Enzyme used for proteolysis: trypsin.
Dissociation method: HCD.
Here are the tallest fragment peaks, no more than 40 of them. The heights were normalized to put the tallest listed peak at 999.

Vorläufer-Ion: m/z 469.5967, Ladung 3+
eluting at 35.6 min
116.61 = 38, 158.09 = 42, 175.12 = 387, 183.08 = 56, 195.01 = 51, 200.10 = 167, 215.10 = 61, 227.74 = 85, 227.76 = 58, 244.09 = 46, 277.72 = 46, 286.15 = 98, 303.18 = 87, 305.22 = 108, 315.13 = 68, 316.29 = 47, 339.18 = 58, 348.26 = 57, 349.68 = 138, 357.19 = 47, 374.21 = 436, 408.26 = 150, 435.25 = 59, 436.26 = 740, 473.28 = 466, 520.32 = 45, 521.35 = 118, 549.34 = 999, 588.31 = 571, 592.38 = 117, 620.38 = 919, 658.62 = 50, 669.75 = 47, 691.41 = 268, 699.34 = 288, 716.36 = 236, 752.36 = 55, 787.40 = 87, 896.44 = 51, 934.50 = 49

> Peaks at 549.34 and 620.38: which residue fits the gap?
A difference of 71.04 is observed; it matches alanine (A), residue mass 71.04.

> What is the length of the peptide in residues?
Residues: 10.

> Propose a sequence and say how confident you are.
(+304.21)-MLAAQDVAQR (firm)

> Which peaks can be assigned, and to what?
158.09 y1-NH3, 175.12 y1, 200.10 internal-AQ, 215.10 internal-DV, 244.09 internal-QD, 286.15 y2-NH3, 303.18 y2, 305.22 tag ion, 315.13 internal-AQD, 349.68 y6-H2O²⁺, 357.19 y3-NH3, 374.21 y3, 408.26 a1, 436.26 b1, 473.28 y4, 521.35 a2, 549.34 b2, 588.31 y5, 592.38 a3, 620.38 b3, 691.41 b4, 699.34 y6-NH3, 716.36 y6, 787.40 y7, 934.50 b6

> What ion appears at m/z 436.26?
You are looking at b1 at m/z 436.26, which corresponds to the first residue (M), charge 1+.

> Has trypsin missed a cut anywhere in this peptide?
None.

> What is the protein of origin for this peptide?
Small ribosomal subunit protein uS11 (RPS14, P62263), residues 75 to 84.

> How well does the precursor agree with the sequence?
Calculated m/z 469.5964 implies an error of +0.7 ppm.